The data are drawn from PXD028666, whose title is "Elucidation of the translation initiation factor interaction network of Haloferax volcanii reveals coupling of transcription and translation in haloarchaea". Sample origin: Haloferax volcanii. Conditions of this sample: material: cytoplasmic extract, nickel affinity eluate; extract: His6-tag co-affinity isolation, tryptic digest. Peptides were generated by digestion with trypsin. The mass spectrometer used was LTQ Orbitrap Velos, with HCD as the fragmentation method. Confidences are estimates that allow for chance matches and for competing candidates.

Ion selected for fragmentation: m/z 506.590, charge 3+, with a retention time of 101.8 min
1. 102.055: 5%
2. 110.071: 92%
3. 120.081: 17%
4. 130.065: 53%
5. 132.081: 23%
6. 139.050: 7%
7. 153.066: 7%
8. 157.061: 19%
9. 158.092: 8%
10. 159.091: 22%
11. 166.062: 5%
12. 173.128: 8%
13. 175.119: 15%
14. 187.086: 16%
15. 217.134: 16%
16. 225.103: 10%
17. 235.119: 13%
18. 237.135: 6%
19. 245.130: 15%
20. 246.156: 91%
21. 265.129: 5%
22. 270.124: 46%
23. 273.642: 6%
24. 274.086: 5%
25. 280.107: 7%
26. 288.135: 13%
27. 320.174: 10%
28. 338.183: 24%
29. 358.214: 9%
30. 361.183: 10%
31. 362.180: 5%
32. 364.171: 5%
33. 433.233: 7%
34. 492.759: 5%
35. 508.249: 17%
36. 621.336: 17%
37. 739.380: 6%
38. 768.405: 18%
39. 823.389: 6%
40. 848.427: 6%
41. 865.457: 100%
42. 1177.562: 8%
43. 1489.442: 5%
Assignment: EWTVHPFLFDAR [99%]
Modifications: none
Elemental formula: C73H100N18O18
Species: Haloferax volcanii
Order taken from the database: E1-H5
Peak annotations: 102.055: a1; 110.071: imm H; 120.081: imm F; 158.092: y1-NH3; 159.091: imm W; 175.119: y1; 217.134: internal PF-CO; 235.119: internal HP; 237.135: internal VH; 245.130: internal PF; 246.156: y2; 288.135: a2; 320.174: internal TVH-H2O; 338.183: internal TVH; 358.214: internal PFL; 361.183: y3; 433.233: y7++; 492.759: y8-H2O++; 508.249: y4; 621.336: y5; 768.405: y6; 848.427: y7-NH3; 865.457: y7